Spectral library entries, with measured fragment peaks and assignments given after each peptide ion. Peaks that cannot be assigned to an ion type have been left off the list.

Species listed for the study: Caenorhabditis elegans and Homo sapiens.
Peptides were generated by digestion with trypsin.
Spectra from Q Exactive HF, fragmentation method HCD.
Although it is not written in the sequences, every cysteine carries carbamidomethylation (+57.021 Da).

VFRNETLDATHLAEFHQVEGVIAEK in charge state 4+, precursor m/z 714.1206
223.156	17	internal HL-CO
251.150	53	internal HL
258.145	63	y_2-H2O+
276.155	49	y_2+
286.139	27	internal VEG
347.193	53	y_3+
460.277	36	y_4+
477.766	17	y_9-H2O++
488.249	21	b_8++
555.300	19	y_10++
616.373	39	y_6+
627.982	23	b_16+++
633.816	29	b_11-H2O++
642.822	54	b_11++
670.668	70	b_17+++
699.363	50	b_12++
728.881	25	y_13++
729.371	27	b_6-H2O+
734.878	43	b_13++
745.409	60	y_7+
746.708	18	b_19+++
747.041	28	b_19+++ isotope
765.711	83	b_20+++
785.414	39	y_14++
799.403	100	b_14++
844.479	57	y_8+
853.948	17	y_15++
854.447	23	y_15++ isotope
872.940	53	b_15++
941.461	26	b_16++
972.541	24	y_9+
975.493	80	b_8+
1046.527	29	b_9+
1129.574	21	b_10-H2O+
1147.577	63	b_10+
1148.055	18	b_20++
Confidence: firm, 99%